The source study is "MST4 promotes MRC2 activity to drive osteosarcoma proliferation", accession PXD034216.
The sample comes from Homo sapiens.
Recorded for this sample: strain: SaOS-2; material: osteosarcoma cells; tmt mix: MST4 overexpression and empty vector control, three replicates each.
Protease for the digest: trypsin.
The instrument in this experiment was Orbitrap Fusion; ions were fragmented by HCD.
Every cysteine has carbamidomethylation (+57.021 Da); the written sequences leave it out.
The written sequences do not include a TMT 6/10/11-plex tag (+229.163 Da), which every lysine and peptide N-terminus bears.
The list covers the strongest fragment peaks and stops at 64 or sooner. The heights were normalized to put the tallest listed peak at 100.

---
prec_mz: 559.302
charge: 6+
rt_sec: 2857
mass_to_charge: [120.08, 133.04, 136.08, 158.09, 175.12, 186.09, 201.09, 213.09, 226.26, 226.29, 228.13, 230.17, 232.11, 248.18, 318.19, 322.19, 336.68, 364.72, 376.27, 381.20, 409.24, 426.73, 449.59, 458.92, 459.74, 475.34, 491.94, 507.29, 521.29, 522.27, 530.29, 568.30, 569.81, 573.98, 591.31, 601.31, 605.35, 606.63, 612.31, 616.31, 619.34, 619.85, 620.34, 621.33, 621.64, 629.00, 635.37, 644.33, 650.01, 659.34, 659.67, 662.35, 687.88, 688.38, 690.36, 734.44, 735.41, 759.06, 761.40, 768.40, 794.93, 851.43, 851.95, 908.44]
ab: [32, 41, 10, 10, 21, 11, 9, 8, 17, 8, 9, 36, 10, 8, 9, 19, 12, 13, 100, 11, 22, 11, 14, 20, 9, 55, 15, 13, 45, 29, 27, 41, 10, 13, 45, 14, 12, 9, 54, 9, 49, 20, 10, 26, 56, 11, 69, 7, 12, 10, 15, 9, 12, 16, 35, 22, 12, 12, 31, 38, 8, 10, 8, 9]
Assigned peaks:
y1 376.27
y3 635.37
b12^3 621.64
y2 475.34
b7^2 619.34
b5^2 521.29
imm(C(cam)) 133.04
b11^3 568.30
tag ion 230.17
b10^3 530.29
y4 734.44
b3^2 409.24
b8^3 458.92
b8^2 M+1 688.38
b9^3 491.94
b13^3 M+1 659.67
b8^2 687.88
int(NA) 186.09
int(NA-CO) 158.09
b6^2 569.81
b13^3 659.34
y3^2 318.19
int(LN) 228.13
int(AE) 201.09
b10^2 794.93
b11^2 851.95
Candidate: KDDSHPVHVDNCILNAETLVCVK
Confidence: confident
Mods: only the fixed ones
Molecular formula: C136[13C]12H243N36[15N]3O44S2
Monoisotopic mass: 3349.7731 Da
Bonds covered: 14 of 22
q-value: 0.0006
Organism: Homo sapiens
Residues the ladder does not order: K1-D3, S4-H5, L14-L19